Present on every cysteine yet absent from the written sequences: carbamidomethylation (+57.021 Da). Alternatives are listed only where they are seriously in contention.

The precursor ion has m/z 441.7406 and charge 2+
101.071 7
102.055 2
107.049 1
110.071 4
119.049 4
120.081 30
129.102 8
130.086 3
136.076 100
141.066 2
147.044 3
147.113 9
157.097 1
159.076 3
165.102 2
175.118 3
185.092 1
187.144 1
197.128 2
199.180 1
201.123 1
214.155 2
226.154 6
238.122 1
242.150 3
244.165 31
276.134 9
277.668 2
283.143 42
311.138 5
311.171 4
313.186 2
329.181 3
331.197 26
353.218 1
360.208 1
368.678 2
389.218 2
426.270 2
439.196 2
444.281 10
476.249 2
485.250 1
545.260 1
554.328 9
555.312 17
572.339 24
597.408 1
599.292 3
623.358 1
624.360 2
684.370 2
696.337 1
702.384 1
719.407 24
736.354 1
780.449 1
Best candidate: YFQISPK
Match probability: 99%
Other contenders: none
Calculated mass: 881.4647 Da; Precursor error: +2.2 ppm; Matched intensity: 89%; Bonds covered: 6 of 6; Observed mass: 881.467 Da
Fragment annotation: [(136.076, "immonium Y"), (283.143, "a2"), (244.165, "y2"), (120.081, "immonium F"), (331.197, "y3"), (719.407, "y6"), (572.339, "y5"), (555.312, "y5-NH3"), (444.281, "y4"), (147.113, "y1"), (276.134, "internal-FQ"), (554.328, "y5-H2O"), (129.102, "y1-H2O"), (101.071, "immonium Q"), (226.154, "y2-H2O"), (311.138, "b2"), (311.171, "internal-QIS-H2O"), (329.181, "internal-QIS"), (130.086, "y1-NH3"), (242.150, "internal-QI"), (426.270, "y4-H2O"), (476.249, "internal-FQIS"), (214.155, "internal-QI-CO"), (439.196, "b3"), (313.186, "y3-H2O"), (277.668, "y5-H2O(2+)"), (389.218, "internal-FQI"), (201.123, "internal-IS"), (185.092, "internal-SP"), (702.384, "y6-NH3"), (157.097, "internal-SP-CO"), (360.208, "y6(2+)")]

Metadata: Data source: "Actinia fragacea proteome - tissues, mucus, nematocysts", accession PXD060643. Species of origin: Actinia fragacea. Experimental condition: material: nematocysts; extract: SDT buffer protein extract, trypsin digest. Digestion enzyme: trypsin. Recorded on Q Exactive HF.